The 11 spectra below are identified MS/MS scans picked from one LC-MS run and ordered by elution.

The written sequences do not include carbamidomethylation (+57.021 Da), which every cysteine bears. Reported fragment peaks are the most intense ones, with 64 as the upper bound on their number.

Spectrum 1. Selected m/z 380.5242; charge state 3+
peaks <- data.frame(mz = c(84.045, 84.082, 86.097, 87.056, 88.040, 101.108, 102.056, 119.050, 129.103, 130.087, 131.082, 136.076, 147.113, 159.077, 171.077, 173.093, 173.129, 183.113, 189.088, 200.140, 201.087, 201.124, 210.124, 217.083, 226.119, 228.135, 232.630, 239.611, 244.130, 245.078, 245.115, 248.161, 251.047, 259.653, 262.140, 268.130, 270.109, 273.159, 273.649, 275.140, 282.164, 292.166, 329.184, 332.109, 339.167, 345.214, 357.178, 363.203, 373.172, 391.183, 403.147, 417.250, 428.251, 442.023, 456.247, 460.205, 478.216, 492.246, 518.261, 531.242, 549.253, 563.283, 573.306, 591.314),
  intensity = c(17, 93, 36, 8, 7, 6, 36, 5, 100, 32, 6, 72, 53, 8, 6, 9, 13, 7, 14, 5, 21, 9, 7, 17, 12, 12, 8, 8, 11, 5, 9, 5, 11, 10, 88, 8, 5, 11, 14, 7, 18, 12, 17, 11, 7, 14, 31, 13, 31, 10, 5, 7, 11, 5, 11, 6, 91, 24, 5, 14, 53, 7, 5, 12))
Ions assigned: 84.045 imm E-H2O; 84.082 imm K-NH3; 88.040 imm D; 101.108 imm K; 102.056 imm E; 129.103 y1-H2O; 130.087 y1-NH3; 131.082 int. AS-CO; 136.076 imm Y; 147.113 y1; 159.077 int. AS; 173.093 int. AE-CO; 189.088 int. SE-CO; 200.140 int. KA; 201.087 int. AE; 217.083 int. SE; 239.611 y4++; 244.130 y2-H2O; 245.078 int. ED; 245.115 y2-NH3; 262.140 y2; 275.140 b2-NH3; 292.166 b2; 329.184 int. KAE; 332.109 int. SED; 363.203 b3; 373.172 y3-H2O; 391.183 y3; 403.147 int. ASED; 428.251 int. KAEV; 460.205 y4-H2O; 478.216 y4; 492.246 b4; 531.242 y5-H2O; 549.253 y5; 573.306 b5-H2O; 591.314 b5
Putative IDs:
  YKAEVASEDK 0.99

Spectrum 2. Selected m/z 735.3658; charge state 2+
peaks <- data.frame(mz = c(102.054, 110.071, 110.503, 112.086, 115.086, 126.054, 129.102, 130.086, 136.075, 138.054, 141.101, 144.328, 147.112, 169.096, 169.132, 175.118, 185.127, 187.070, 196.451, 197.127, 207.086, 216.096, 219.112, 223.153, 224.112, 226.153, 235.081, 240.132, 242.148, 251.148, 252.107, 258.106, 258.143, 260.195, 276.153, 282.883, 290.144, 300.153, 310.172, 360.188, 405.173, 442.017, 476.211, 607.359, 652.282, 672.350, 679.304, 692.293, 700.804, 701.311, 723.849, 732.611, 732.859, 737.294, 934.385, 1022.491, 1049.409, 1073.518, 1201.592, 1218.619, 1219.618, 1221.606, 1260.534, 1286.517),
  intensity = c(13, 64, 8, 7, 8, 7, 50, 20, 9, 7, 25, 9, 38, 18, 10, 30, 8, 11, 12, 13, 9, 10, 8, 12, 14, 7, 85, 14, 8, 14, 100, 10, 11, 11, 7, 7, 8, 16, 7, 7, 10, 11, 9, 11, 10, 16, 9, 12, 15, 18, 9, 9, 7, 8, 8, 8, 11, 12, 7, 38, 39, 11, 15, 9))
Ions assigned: 110.071 imm H; 129.102 y1-H2O; 130.086 y1-NH3; 136.075 imm Y; 147.112 y1; 224.112 a2; 235.081 b2-NH3; 252.107 b2; 1022.491 y8; 1201.592 y10-NH3; 1218.619 y10; 1219.618 y10 isotope
Putative IDs:
  NHPVYVQFSNHK 0.90

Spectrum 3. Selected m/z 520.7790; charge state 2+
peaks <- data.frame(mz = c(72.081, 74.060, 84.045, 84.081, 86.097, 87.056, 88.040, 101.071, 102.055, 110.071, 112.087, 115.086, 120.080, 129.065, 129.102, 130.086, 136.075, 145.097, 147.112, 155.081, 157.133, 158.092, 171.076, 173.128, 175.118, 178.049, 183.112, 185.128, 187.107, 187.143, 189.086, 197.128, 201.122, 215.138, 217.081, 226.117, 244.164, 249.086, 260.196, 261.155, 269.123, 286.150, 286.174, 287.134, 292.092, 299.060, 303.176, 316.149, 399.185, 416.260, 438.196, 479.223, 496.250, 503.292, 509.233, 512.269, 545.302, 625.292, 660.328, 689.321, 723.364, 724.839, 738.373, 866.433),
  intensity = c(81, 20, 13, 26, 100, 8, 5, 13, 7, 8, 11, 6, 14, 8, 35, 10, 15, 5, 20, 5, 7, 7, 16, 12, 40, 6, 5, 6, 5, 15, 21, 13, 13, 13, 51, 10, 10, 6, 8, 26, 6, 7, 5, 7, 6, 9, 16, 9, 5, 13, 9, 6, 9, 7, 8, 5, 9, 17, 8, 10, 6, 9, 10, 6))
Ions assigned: 84.045 a1; 86.097 imm L/I; 88.040 imm D; 101.071 imm Q; 102.055 imm E; 112.087 imm R-NH3; 158.092 y1-NH3; 175.118 y1; 197.128 a2; 286.150 y2-NH3; 303.176 y2; 416.260 y3; 479.223 b4-NH3; 496.250 b4; 545.302 y4; 625.292 b5; 660.328 y5; 738.373 b6; 866.433 b7
Putative IDs:
  (-17.03)-QLRDEIQR 0.99

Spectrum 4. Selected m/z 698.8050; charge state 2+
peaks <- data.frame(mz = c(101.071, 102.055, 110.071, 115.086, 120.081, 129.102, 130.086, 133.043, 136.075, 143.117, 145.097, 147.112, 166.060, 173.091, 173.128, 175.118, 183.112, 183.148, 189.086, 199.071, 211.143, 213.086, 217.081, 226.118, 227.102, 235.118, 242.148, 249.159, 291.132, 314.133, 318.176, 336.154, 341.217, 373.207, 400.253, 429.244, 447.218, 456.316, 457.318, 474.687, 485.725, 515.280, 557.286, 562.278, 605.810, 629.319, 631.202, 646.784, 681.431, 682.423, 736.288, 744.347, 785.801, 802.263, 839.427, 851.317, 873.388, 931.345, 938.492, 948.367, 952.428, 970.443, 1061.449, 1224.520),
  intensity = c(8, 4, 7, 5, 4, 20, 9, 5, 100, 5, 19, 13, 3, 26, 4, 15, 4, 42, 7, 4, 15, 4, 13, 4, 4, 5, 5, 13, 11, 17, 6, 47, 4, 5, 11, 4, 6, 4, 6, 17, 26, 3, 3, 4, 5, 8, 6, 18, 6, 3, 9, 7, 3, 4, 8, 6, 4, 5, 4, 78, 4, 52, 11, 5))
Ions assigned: 102.055 imm E; 129.102 y1-H2O; 130.086 y1-NH3; 133.043 imm C(cam); 136.075 imm Y; 145.097 a2; 147.112 y1; 173.091 b2; 183.148 int. LP-CO; 211.143 int. LP; 213.086 int. PD; 318.176 y3; 336.154 b3; 447.218 y4; 474.687 y8++; 631.202 int. PDCEE; 736.288 y6; 851.317 y7; 931.345 y8-NH3; 948.367 y8; 1061.449 y9; 1224.520 y10
Putative IDs:
  TAYLPDCEEGNK 0.99

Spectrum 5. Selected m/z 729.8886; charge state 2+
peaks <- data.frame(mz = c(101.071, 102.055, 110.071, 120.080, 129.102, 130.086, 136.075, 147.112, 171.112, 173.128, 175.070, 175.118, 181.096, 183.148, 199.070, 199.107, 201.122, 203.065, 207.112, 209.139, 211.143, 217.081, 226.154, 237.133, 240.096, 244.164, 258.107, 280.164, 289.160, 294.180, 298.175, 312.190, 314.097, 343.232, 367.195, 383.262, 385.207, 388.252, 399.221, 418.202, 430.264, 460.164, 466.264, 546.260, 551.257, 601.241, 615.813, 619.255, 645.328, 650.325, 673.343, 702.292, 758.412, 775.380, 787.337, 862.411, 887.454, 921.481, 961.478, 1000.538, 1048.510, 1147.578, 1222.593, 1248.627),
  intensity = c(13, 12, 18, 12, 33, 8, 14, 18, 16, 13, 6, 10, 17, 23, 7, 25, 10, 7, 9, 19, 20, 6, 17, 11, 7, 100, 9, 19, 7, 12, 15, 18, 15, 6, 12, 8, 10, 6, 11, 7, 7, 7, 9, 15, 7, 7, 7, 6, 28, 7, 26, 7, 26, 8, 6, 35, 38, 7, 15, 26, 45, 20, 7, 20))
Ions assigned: 102.055 imm E; 129.102 y1-H2O; 130.086 y1-NH3; 147.112 y1; 183.148 a2; 211.143 b2; 226.154 y2-H2O; 244.164 y2; 280.164 int. PTV-H2O; 294.180 b3-H2O; 298.175 int. PTV; 312.190 b3; 343.232 y3; 385.207 int. PTVS; 430.264 y4; 615.813 y12-H2O++; 673.343 y13++; 775.380 y7; 862.411 y8; 961.478 y9; 1048.510 y10; 1147.578 y11; 1248.627 y12
Putative IDs:
  IPTVSVSSEESVPK 0.99

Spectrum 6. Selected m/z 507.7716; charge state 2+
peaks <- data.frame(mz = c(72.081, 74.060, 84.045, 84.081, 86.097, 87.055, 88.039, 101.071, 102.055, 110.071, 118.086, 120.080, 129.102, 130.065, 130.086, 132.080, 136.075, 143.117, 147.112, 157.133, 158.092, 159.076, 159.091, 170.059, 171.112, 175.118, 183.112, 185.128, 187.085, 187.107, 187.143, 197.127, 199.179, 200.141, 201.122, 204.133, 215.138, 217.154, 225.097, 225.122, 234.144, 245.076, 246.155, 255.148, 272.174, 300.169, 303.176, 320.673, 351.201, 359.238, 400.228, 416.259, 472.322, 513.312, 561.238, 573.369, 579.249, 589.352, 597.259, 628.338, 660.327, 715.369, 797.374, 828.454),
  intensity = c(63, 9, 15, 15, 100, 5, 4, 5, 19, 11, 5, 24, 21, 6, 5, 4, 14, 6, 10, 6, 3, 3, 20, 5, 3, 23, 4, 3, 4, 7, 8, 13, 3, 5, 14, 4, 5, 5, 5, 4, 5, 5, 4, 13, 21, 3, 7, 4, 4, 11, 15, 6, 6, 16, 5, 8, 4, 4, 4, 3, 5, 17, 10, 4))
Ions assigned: 86.097 imm L/I; 88.039 imm D; 158.092 y1-NH3; 159.091 imm W; 175.118 y1; 272.174 a2; 300.169 b2; 303.176 y3; 400.228 y4; 513.312 y5; 628.338 y6; 715.369 y7; 828.454 y8
Putative IDs:
  WLSDIPAGR 0.99

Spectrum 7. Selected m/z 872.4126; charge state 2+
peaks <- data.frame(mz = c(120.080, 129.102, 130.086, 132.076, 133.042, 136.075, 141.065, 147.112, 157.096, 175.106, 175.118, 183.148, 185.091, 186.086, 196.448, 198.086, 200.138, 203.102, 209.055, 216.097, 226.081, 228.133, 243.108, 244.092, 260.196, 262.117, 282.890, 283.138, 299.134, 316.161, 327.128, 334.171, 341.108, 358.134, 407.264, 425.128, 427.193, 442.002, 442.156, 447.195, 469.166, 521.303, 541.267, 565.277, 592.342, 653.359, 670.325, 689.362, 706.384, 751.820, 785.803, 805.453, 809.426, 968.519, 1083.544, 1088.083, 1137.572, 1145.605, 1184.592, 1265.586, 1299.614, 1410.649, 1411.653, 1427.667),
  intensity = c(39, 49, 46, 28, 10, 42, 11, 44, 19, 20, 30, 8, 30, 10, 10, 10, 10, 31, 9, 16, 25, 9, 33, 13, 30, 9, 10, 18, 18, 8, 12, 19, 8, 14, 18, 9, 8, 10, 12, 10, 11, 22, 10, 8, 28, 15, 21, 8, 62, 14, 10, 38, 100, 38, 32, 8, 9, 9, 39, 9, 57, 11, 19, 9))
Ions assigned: 120.080 imm F; 129.102 y1-H2O; 130.086 y1-NH3; 136.075 imm Y; 147.112 y1; 175.106 a2; 185.091 b2-H2O; 186.086 int. NA; 198.086 int. TN-H2O; 203.102 b2; 216.097 int. TN; 243.108 int. NQ; 244.092 int. QD; 260.196 y2; 262.117 int. NF; 299.134 b3-H2O; 358.134 int. NQD; 407.264 y3; 427.193 b4-H2O; 447.195 int. NANF; 521.303 y4; 592.342 y5; 689.362 y6-NH3; 706.384 y6; 805.453 y7; 968.519 y8; 1083.544 y9; 1184.592 y10; 1299.614 y11; 1410.649 y12-NH3; 1427.667 y12
Putative IDs:
  TTNQDTDYVNANFIK 0.99

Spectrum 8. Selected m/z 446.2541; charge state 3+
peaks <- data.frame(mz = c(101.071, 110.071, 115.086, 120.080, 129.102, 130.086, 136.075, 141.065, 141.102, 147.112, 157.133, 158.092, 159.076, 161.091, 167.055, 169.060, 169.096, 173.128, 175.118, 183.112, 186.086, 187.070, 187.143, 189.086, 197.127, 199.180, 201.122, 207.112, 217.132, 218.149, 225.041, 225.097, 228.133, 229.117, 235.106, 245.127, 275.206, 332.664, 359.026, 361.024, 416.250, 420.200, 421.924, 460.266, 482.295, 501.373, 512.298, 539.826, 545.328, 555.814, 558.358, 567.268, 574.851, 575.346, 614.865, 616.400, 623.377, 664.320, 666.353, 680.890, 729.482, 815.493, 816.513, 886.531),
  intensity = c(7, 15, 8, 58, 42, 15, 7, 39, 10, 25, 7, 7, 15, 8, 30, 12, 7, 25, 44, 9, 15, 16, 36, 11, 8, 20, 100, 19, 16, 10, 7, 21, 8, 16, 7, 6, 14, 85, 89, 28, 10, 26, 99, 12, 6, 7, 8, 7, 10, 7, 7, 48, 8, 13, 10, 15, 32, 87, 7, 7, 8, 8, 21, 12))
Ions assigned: 120.080 imm F; 129.102 y1-H2O; 130.086 y1-NH3; 147.112 y1; 158.092 a2; 169.060 b2-NH3; 186.086 b2; 275.206 y2; 482.295 y8++; 501.373 y4; 616.400 y5; 729.482 y6; 816.513 y7
Putative IDs:
  ANTSFSLDLLKK 0.90
Likely interfering peptide: LISHAGSLLNLAK (3+, m/z 446.27): 218.149 y2; 558.358 y5; 666.353 b7; 815.493 y8; 886.531 y9

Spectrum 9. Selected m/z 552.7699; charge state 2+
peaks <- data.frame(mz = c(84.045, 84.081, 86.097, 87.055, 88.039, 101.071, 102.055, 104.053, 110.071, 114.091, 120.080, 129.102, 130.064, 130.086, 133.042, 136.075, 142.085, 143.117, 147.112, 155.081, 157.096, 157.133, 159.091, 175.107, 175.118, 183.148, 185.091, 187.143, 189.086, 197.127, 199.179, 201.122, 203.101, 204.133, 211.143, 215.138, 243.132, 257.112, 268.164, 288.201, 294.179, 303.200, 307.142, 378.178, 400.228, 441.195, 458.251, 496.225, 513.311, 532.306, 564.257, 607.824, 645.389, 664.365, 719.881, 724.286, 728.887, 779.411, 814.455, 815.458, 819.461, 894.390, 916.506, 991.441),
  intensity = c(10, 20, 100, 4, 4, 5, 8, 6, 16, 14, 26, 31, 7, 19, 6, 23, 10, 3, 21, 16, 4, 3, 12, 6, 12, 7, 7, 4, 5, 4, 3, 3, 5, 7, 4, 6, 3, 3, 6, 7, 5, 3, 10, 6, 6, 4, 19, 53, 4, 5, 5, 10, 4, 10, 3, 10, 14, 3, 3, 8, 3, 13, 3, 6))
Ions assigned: 84.081 imm K-NH3; 86.097 imm L/I; 129.102 y1-H2O; 130.086 y1-NH3; 133.042 imm C(cam); 147.112 y1; 155.081 int. PG; 159.091 imm W; 183.148 a2; 211.143 b2; 268.164 b3; 307.142 y2; 378.178 y3; 496.225 y8++; 564.257 y4; 724.286 y5; 894.390 y7; 991.441 y8
Putative IDs:
  IPGICWACK 0.99

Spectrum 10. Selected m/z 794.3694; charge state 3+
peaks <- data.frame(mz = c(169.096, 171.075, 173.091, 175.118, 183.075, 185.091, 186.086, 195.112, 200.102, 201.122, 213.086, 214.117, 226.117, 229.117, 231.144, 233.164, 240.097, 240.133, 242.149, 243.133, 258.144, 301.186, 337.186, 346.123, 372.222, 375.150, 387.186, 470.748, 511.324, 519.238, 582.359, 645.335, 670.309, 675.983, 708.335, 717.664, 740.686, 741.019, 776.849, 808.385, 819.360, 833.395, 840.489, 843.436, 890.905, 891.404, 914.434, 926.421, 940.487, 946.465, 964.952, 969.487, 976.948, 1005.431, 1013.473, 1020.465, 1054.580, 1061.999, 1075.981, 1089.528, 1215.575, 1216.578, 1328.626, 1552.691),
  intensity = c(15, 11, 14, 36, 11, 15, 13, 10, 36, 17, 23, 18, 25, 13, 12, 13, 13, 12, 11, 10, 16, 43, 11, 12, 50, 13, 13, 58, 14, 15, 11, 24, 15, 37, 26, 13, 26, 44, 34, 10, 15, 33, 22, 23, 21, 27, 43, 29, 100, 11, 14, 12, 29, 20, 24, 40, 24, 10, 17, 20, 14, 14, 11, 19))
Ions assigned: 214.117 b3; 258.144 y2-H2O; 375.150 int. STAD; 387.186 y3-NH3; 519.238 y4; 776.849 y13++; 833.395 y14++; 890.905 y15++; 891.404 y15++ isotope; 926.421 y16++; 976.948 y17++; 1020.465 y18++; 1075.981 y19-NH3++; 1089.528 y8; 1552.691 y13
Putative IDs:
  AAAQSTADIGGFSDLRWDDQEK 0.90

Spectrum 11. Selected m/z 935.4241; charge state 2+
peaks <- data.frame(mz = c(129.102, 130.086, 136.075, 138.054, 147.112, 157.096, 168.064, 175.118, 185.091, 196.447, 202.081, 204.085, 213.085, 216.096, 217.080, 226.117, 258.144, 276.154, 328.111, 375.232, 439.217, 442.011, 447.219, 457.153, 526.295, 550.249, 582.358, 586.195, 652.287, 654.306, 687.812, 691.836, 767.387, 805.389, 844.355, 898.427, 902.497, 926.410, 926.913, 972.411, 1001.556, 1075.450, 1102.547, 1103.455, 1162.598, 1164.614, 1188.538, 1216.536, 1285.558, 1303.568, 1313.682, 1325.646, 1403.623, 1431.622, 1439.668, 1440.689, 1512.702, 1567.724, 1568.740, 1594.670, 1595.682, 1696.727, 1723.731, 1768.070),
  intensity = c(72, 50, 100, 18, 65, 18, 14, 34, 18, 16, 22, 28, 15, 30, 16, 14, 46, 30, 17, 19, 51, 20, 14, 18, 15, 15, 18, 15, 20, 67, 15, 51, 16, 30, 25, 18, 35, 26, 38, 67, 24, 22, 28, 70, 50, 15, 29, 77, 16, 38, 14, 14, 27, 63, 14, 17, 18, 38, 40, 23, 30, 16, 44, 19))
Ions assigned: 129.102 y1-H2O; 130.086 y1-NH3; 136.075 imm Y; 147.112 y1; 216.096 int. SQ; 258.144 y2-H2O; 276.154 y2; 439.217 y3; 550.249 y4-NH3; 652.287 b11++; 654.306 y5; 691.836 y11++; 767.387 y6; 844.355 b7; 898.427 y7; 926.410 precursor-H2O++; 926.913 precursor-NH3++; 972.411 b8; 1075.450 a9; 1103.455 b9; 1188.538 a10; 1216.536 b10; 1285.558 b11-H2O; 1303.568 b11; 1403.623 a12; 1431.622 b12; 1723.731 b14
Putative IDs:
  (-17.03)-QNFDREAQMLSQYEK 0.99

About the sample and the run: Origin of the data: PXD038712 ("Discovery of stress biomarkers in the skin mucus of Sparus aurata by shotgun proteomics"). The sample was prepared from Sparus aurata. Conditions of this sample: material: skin mucus; treatment: hypoxia. The digestion used trypsin. Mass spectrometer: Q Exactive.